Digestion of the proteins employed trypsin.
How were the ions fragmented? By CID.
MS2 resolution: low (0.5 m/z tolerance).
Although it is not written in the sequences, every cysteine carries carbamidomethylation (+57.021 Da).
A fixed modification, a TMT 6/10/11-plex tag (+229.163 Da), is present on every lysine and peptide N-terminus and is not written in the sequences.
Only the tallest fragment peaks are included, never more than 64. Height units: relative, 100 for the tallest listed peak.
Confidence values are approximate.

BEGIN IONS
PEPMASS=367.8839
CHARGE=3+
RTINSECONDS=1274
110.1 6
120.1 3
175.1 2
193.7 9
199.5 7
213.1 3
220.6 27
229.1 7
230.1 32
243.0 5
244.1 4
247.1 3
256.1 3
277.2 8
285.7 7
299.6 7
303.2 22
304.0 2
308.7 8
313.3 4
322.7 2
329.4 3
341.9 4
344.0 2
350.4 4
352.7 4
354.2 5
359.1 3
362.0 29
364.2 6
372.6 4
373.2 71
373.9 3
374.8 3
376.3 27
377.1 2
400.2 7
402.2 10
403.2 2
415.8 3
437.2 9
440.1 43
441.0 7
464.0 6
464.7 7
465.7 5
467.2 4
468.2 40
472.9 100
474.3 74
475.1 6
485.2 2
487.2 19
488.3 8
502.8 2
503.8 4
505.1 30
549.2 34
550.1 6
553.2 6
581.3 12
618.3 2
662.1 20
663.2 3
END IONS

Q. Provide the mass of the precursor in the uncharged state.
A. Result 1100.630 Da; calc: (m/z − 1.00728) × 3.

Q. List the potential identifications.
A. TAFLHQR (95%)

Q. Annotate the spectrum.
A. 175.1 is y1, 440.1 is y3, 220.6 is y3++, 553.2 is y4, 277.2 is y4++, 402.2 is b2, 549.2 is b3, 303.2 is y2 or a1, 362.0 is precursor-H2O+++, 403.2 is b2 13C, 441.0 is y3 13C, 550.1 is b3 13C

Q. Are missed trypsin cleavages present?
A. No, none.

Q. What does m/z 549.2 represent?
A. m/z 549.2 is assigned as b3, that is, the first 3 residues (TAF), charge 1+.

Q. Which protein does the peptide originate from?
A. Alpha-N-acetylneuraminate alpha-2,8-sialyltransferase ST8SIA3 (St8sia3, Q64689), residues 95 to 101.